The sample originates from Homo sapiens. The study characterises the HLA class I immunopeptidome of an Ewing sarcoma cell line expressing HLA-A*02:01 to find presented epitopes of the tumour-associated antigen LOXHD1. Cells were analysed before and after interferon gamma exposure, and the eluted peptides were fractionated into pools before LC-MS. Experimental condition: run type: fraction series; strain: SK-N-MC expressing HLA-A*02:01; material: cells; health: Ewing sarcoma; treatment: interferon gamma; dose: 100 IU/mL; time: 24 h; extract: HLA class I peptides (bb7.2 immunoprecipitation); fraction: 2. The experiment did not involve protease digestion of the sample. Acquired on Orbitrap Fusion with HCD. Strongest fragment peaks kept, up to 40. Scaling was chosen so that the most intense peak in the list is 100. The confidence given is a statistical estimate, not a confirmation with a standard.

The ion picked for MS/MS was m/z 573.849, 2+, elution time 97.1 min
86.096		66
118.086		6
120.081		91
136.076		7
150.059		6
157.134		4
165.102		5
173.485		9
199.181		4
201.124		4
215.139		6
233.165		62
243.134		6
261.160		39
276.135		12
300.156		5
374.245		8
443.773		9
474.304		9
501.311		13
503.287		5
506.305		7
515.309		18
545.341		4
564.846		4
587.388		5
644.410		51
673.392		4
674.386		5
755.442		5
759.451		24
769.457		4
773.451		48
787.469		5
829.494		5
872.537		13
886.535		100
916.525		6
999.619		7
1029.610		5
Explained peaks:
886.535 y_8
120.081 F immonium
86.096 L/I immonium
233.165 a_2
644.410 y_6
773.451 y_7
261.160 b_2
515.309 b_9^2
474.304 y_4
443.773 y_8^2
374.245 b_3
999.619 y_9
506.305 b_9-H2O^2
215.139 LE-CO internal
916.525 b_8
243.134 LE internal
118.086 y_1
300.156 LEG internal
503.287 b_4
755.442 y_7-H2O
829.494 b_7
587.388 y_5
1029.610 b_9
673.392 b_6
201.124 SL internal
564.846 precursor-H2O^2
Assignment: FLLEGIRSLV 99%
Modified residues: none
Calculated mass: 1145.6808 Da
Bond coverage: 9 of 9